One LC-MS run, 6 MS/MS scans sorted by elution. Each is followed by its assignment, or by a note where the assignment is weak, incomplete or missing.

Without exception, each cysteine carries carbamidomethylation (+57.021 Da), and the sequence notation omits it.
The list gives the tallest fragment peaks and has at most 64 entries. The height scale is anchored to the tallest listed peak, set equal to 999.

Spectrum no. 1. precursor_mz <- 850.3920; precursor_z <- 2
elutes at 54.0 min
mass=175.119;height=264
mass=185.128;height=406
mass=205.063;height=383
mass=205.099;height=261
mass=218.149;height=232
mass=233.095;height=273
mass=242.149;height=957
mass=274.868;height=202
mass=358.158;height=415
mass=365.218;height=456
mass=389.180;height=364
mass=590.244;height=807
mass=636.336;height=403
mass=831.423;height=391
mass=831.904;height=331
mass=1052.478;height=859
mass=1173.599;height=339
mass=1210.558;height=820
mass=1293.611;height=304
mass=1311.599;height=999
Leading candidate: LAGM(+15.99)TGTADTEAGE(+14.02)FAK [80%]; alternatively something else [20%]
Peak annotations: {"185.128": "b2", "205.063": "GM(+15.99) internal", "218.149": "y2", "242.149": "b3", "365.218": "y3", "389.180": "b4", "636.336": "y6", "1052.478": "y10", "1210.558": "y12", "1293.611": "y13-H2O", "1311.599": "y13"}

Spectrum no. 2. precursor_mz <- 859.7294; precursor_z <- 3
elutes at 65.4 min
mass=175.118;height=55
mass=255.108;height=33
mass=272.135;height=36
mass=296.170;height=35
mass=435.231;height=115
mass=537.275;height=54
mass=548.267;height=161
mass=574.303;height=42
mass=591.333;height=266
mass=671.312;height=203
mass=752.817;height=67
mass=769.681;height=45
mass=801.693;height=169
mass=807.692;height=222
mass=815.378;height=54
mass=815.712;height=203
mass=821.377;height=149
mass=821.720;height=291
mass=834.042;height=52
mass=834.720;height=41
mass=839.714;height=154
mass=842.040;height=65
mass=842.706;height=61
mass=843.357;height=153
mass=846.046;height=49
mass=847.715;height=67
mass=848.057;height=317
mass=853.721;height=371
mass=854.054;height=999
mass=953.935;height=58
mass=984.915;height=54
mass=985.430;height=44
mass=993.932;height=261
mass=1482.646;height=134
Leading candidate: DRGINDGDYVYVDGNPVDRPYR with a sodium ion in place of a proton (+21.982 Da) (unlocalised) [40%]; alternatively something else [60%]
Peak annotations: {"175.118": "y1", "255.108": "b2-NH3", "272.135": "b2", "296.170": "y4^2+", "435.231": "y3", "548.267": "y9^2+", "574.303": "y4-NH3", "591.333": "y4", "671.312": "b6", "843.357": "b8", "853.721": "precursor-H2O^3+", "854.054": "precursor-NH3^3+", "953.935": "y16^2+", "984.915": "b18-H2O^2+", "993.932": "b18^2+", "1482.646": "b13"}

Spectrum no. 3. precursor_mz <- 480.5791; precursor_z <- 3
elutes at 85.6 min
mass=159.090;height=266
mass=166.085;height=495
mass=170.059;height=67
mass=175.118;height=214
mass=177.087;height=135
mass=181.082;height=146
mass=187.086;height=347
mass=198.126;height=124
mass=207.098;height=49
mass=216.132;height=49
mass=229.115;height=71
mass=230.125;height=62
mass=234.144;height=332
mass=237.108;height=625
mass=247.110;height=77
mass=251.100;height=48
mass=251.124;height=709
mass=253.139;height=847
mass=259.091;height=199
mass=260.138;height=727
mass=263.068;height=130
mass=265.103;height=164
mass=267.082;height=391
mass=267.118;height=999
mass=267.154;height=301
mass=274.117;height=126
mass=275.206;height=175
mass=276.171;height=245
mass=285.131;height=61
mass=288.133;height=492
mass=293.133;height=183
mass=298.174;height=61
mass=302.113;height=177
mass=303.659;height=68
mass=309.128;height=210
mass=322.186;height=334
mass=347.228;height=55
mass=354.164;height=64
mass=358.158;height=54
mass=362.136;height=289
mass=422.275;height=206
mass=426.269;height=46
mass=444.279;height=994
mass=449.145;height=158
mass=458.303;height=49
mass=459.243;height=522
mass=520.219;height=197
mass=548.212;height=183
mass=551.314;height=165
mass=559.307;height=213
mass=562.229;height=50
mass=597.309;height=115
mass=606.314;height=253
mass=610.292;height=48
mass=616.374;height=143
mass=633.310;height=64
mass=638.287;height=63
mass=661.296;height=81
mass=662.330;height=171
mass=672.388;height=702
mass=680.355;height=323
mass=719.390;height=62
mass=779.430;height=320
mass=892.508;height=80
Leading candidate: unknown

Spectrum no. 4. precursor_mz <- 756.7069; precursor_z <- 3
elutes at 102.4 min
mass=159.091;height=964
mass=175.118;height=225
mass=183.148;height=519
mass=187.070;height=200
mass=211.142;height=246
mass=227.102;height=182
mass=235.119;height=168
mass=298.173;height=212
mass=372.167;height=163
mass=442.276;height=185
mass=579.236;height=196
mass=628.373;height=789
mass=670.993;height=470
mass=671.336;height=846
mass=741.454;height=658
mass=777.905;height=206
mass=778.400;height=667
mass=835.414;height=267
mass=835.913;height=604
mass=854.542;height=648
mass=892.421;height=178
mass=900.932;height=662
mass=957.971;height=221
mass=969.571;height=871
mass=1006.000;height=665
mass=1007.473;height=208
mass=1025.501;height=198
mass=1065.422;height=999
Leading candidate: AGEPLMDGSANPHDILDVLGPK with a sodium ion in place of a proton (+21.982 Da); the site is not settled [40%]; alternatively something else [60%]
Peak annotations: {"227.102": "EP internal", "235.119": "PH internal", "628.373": "y6", "741.454": "y7", "835.414": "y16^2+", "854.542": "y8", "892.421": "y17-NH3^2+", "900.932": "y17^2+", "969.571": "y9", "1006.000": "y19^2+", "1065.422": "b11"}

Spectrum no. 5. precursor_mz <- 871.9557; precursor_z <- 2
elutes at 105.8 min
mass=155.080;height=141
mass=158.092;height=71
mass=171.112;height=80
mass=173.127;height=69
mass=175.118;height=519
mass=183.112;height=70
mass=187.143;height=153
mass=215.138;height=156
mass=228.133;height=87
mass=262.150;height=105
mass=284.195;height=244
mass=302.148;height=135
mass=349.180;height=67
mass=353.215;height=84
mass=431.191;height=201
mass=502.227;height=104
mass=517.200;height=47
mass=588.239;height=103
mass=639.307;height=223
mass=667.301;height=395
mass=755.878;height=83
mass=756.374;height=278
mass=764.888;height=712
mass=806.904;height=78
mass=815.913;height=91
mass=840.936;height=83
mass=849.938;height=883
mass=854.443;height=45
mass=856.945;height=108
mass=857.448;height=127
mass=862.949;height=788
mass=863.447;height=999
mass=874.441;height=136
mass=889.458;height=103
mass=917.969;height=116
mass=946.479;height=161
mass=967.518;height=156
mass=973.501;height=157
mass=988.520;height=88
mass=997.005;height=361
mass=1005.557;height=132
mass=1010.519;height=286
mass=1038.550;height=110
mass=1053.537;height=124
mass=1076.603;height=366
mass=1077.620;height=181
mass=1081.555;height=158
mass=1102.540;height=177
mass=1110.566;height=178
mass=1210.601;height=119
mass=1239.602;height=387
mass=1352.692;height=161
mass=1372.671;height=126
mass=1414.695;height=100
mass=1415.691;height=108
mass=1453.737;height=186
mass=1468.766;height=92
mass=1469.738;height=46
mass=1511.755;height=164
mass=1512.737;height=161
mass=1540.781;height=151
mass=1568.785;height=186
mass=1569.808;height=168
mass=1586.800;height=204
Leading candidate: LTPGFEAPVLLAYSSR, carrying a sodium ion in place of a proton (+21.982 Da) at an undetermined site [40%]; alternatively something else [60%]
Peak annotations: {"155.080": "PG internal", "158.092": "y1-NH3", "175.118": "y1", "187.143": "a2", "215.138": "b2", "262.150": "y2", "284.195": "a3", "302.148": "PGF internal", "349.180": "y3", "639.307": "a6", "667.301": "b6", "755.878": "y14-H2O^2+", "756.374": "y14-NH3^2+", "764.888": "y14^2+", "806.904": "y15-NH3^2+", "862.949": "precursor-H2O^2+", "863.447": "precursor-NH3^2+", "1005.557": "y9", "1076.603": "y10", "1210.601": "y11-NH3", "1414.695": "y13-NH3", "1415.691": "y13-NH3 iso1", "1511.755": "y14-NH3", "1568.785": "b15"}

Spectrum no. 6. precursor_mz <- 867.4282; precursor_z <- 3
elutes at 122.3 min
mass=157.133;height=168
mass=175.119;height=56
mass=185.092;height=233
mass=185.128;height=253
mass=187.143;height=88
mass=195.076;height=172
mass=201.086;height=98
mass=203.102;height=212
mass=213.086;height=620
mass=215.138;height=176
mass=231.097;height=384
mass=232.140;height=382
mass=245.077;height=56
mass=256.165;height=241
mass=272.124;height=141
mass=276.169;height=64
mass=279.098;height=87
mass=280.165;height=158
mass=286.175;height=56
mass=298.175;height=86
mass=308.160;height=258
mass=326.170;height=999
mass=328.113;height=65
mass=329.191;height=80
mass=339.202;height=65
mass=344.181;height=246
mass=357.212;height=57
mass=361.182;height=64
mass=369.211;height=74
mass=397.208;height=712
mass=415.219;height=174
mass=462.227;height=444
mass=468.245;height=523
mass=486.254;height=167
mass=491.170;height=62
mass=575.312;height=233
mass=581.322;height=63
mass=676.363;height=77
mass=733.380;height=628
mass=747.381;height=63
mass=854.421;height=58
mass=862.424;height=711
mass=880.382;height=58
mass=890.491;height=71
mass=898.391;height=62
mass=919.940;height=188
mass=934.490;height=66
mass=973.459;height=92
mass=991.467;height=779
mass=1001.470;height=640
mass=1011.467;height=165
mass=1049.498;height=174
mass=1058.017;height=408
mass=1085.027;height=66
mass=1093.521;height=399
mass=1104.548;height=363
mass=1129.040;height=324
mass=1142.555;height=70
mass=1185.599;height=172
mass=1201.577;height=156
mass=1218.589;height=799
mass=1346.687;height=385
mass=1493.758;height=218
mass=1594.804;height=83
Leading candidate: N(+0.98)ALAALYEETFRNLEEGTITEGR as its M+2 isotope [50%]; alternatively NALAALYEETFRN(+0.98)LEEGTITEGR as its M+2 isotope [35%]; alternatively something else [15%]
Peak annotations (best match): {"175.119": "y1", "232.140": "y2", "256.165": "ALA internal", "326.170": "ITE-H2O internal", "344.181": "ITE internal", "361.182": "y3", "462.227": "y4", "575.312": "y5", "676.363": "y6", "733.380": "y7", "862.424": "y8", "973.459": "y9-H2O", "991.467": "y9", "1104.548": "y10", "1201.577": "y11-NH3", "1218.589": "y11"}

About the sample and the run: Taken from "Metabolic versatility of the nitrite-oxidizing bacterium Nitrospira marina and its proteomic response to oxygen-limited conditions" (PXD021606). The sample under study is from Nitrospira marina Nb-295. Nitrospira marina Nb-295 genome was analysed and its physiology tested; the proteome was compared between cultures grown at atmospheric O2 (~200 µM) and O2-limiting conditions (~5.6 µM). Cells were harvested in exponential growth from replicate cultures of each treatment and analysed by shotgun proteomics with spectral counting. Filtered fixed cells lysed in SDS buffer; tube-gel trypsin digestion with reduction/alkylation; nanoLC C18 160 min gradient on Q Exactive Orbitrap, data-dependent top 15 MS/MS, m/z 380-1580. Sample details: strain: Nb-295; material: cells. Proteolytic enzyme: trypsin. Instrument = Q Exactive.